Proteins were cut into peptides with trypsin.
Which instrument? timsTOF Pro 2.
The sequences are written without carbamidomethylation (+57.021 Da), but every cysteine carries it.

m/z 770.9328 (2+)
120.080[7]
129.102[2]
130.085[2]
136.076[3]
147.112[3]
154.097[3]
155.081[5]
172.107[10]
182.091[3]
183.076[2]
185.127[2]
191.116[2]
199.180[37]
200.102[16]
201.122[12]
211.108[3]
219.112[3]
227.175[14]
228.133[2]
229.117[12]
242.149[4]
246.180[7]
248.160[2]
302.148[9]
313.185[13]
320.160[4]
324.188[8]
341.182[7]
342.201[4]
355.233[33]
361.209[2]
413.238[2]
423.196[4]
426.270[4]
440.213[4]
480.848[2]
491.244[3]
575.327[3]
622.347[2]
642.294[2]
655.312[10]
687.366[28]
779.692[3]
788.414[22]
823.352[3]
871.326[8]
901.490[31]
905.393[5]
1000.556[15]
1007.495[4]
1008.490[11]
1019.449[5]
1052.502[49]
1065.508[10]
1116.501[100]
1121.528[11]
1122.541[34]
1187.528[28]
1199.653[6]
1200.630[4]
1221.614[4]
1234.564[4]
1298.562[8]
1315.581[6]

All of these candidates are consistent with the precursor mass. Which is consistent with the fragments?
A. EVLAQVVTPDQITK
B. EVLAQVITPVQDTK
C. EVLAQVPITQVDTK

It's B: EVLAQVITPVQDTK.

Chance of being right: 0.99
Peak annotations: 901.490 y8 | 687.366 y6 | 788.414 y7 | 1000.556 y9 | 313.185 internal LAQ | 229.117 b2 | 201.122 a2 | 324.188 b3-H2O | 1199.653 y11 | 342.201 b3 | 440.213 internal PVQD | 147.112 y1 | 211.108 b2-H2O | 491.244 y4 | 129.102 y1-H2O | 248.160 y2 | 130.085 y1-NH3 | 622.347 b6-H2O | 413.238 b4
Likely interfering peptide: LIQAPNSYFM(ox)DVK, charge 2, m/z 771.39; its peaks: 227.175 b2 | 246.180 y2 | 355.233 b3 | 361.209 y3 | 426.270 b4 | 655.312 y5 | 1019.449 y8 | 1116.501 y9 | 1187.528 y10